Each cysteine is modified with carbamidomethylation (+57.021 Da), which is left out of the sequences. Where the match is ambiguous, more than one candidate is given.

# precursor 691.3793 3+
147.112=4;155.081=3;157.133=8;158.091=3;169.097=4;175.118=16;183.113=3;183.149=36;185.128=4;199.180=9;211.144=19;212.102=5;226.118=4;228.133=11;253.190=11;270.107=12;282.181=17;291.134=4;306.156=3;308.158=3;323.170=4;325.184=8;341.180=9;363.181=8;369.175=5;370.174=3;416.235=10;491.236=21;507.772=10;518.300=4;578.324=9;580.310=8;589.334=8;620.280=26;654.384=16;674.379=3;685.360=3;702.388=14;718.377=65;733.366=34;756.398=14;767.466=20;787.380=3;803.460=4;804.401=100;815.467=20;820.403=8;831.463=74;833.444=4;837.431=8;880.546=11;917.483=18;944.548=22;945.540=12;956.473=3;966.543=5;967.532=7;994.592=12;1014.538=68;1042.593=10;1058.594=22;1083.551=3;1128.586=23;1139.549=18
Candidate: IK(me2)M(ox)TAELINPIAIEQGMR
Reliability: 0.85
Close rivals: none of these 0.15
Elemental formula: C90H158N24O27S2 | Theoretical neutral mass: 2071.1170 Da | Intensity explained: 77% | Bond coverage: 14 of 17 | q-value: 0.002 | Species: Phaeocystis antarctica | Observed mass: 2071.116 Da | Order not fixed by the main ion series: I1-T4
Matched peaks:
| m/z | ion |
|---|---|
| 157.133 | internal-IA-CO |
| 158.091 | y1-NH3 |
| 175.118 | y1 |
| 183.149 | internal-PI-CO |
| 185.128 | internal-IA |
| 211.144 | internal-PI |
| 212.102 | internal-NP |
| 228.133 | internal-IN |
| 253.190 | b2-NH3 |
| 282.181 | internal-PIA |
| 306.156 | y2 |
| 325.184 | internal-INP |
| 363.181 | y3 |
| 416.235 | b7++ |
| 491.236 | y4 |
| 507.772 | y9++ |
| 518.300 | b4 |
| 578.324 | b10++ |
| 589.334 | b5 |
| 620.280 | y5 |
| 654.384 | b6-CH4SO |
| 718.377 | b6 |
| 733.366 | y6 |
| 767.466 | b7-CH4SO |
| 787.380 | y7-NH3 |
| 804.401 | y7 |
| 831.463 | b7 |
| 880.546 | b8-CH4SO |
| 917.483 | y8 |
| 944.548 | b8 |
| 994.592 | b9-CH4SO |
| 1014.538 | y9 |
| 1058.594 | b9 |
| 1128.586 | y10 |

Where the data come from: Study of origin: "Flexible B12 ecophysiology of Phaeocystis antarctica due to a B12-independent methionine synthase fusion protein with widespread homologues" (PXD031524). The specimen is from Phaeocystis antarctica. The proteins underwent trypsin digestion. Analysis was carried out on Q Exactive.